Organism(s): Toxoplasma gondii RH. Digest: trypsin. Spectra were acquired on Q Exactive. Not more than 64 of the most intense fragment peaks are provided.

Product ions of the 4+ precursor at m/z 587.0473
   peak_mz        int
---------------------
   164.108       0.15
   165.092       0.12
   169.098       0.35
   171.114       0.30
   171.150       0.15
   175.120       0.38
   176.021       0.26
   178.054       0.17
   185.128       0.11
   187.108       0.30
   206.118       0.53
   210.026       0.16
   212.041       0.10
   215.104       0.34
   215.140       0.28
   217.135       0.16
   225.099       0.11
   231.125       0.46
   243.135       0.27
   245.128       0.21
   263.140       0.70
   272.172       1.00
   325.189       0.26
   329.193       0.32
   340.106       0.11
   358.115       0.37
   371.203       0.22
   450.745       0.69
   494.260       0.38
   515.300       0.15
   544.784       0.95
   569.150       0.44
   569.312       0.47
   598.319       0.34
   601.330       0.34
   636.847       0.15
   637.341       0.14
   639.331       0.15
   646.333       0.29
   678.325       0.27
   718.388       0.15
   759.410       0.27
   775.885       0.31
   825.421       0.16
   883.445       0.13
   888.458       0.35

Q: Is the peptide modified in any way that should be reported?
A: No, there is none to report.

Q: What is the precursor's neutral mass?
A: 2344.160 Da [(m/z − 1.00728) × 4].

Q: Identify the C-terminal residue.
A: Arginine [R].

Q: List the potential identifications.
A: VDSEKHVDYAITSPFGGGRPGR, near certain

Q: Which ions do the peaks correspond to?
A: 175.120 -> y1; 187.108 -> a2; 215.104 -> b2; 329.193 -> y3; 450.745 -> y9^2+; 494.260 -> y10^2+; 544.784 -> y11^2+; 601.330 -> y12^2+; 636.847 -> y13^2+; 639.331 -> y7-NH3; 678.325 -> b6-H2O; 718.388 -> y14^2+; 775.885 -> y15^2+; 825.421 -> y16^2+; 883.445 -> y9-NH3

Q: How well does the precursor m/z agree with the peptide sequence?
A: We calculate m/z 587.0463, so the error is +1.7 ppm.

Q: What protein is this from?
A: 40S ribosomal protein S9, putative (BN1205_003310, B9PQU8), residues 150 to 171.

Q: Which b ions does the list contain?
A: b2.

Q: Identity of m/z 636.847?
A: Peak m/z 636.847 -> y13^2+: the last 13 residues (AITSPFGGGRPGR), charge 2+.